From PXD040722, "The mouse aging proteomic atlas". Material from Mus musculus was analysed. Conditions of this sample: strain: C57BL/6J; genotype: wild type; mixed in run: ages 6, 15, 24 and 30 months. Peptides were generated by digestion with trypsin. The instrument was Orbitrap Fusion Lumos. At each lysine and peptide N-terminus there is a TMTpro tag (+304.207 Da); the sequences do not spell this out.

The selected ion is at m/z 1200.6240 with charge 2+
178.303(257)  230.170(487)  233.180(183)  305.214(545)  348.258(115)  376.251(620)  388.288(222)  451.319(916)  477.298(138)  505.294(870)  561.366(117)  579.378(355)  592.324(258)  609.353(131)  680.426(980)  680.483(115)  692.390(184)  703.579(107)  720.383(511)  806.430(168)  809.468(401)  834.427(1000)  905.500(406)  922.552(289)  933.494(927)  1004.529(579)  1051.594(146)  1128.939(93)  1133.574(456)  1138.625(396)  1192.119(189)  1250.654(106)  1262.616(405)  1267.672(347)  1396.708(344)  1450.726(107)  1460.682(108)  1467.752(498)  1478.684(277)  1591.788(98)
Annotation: 305.214 = cleaved tag, 348.258 = a1, 376.251 = b1, 451.319 = y1, 477.298 = a2, 505.294 = b2, 561.366 = y2-H2O, 579.378 = y2, 592.324 = b3, 680.426 = y3, 692.390 = a4, 720.383 = b4, 806.430 = a5, 809.468 = y4, 834.427 = b5, 905.500 = a6, 922.552 = y5, 933.494 = b6, 1004.529 = b7, 1051.594 = y6, 1133.574 = b8, 1138.625 = y7, 1262.616 = b9, 1267.672 = y8, 1396.708 = y9, 1450.726 = y10-NH3, 1460.682 = b11-H2O, 1467.752 = y10, 1478.684 = b11, 1591.788 = b12
ID: AESQNVAEESELETQK [almost certain, 99%]
Modified residues: only the fixed ones
Molecular formula: C88[13C]14H168N22[15N]4O39
Calculated monoisotopic mass: 2399.2313 Da
Intensity explained: 87%
Bonds covered: 15 of 15
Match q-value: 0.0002
Organism: Mus musculus
Neutral mass: 2399.233 Da